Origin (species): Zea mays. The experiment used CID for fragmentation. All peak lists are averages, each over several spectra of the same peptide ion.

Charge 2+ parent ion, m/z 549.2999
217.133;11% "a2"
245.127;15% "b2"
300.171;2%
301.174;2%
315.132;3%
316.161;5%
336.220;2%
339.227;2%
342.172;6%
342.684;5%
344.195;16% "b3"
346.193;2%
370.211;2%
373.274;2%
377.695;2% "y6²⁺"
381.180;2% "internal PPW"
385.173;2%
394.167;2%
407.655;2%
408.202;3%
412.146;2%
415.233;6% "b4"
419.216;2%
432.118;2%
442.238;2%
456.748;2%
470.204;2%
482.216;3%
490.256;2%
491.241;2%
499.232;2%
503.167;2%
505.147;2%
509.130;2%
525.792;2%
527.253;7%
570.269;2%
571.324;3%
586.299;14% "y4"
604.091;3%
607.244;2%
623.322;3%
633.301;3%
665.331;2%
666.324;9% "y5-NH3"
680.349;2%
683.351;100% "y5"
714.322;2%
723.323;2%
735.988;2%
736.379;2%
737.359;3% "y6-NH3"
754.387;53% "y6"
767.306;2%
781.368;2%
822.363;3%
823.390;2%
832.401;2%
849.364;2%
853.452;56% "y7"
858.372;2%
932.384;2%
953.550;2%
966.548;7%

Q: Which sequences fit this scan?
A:
1. MLVAPPWQR | high, 99%

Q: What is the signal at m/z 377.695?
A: At m/z 377.695: y6²⁺, corresponding to the last 6 residues (APPWQR), charge 2+.

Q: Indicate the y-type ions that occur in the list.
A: y4, y5, y6 and y7.

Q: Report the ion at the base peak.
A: Ion: y5. m/z: 683.351. Corresponds to the last 5 residues (PPWQR), charge 1+.